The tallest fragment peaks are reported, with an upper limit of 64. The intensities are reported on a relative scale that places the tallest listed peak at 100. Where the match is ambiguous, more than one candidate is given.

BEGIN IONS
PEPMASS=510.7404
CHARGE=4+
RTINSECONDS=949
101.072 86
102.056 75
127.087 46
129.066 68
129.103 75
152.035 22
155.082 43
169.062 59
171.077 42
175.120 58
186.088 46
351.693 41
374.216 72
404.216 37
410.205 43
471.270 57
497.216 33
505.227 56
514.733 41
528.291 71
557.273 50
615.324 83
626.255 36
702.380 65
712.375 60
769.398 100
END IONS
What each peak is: {"y9": 769.40, "a1": 101.07, "y7": 615.32, "imm E": 102.06, "y4": 374.22, "y6": 528.29, "int AG": 129.07, "y8": 712.38, "b2-NH3": 169.06, "y1": 175.12, "y5": 471.27, "b11-H2O²⁺": 505.23, "int GP-CO": 127.09, "b2": 186.09, "int GP": 155.08, "int PSGPA": 410.21, "b6-NH3": 626.26, "b5-NH3": 497.22}
Candidates: {"QGDRGEAGAQGPM(+15.99)GPSGPAGAR": "probable"}
Modifications: oxidation on M13 | Chemical formula: C80H130N30O31S | Theoretical neutral mass: 2038.9239 Da | Mass error: +4.2 ppm | Intensity explained: 75% | Bonds covered: 8 of 21 | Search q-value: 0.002 | Source protein: Collagen alpha-1(II) chain (COL2A1, P02458) | Measured neutral mass: 2038.932 Da | Order not shown by the fragments: Q1-G2, D3-M13, A19-A21

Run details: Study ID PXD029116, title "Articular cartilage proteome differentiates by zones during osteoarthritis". Source species: Homo sapiens. The sample: material: articular cartilage; extract: deep zone. Protease: trypsin. Acquisition instrument: Q Exactive.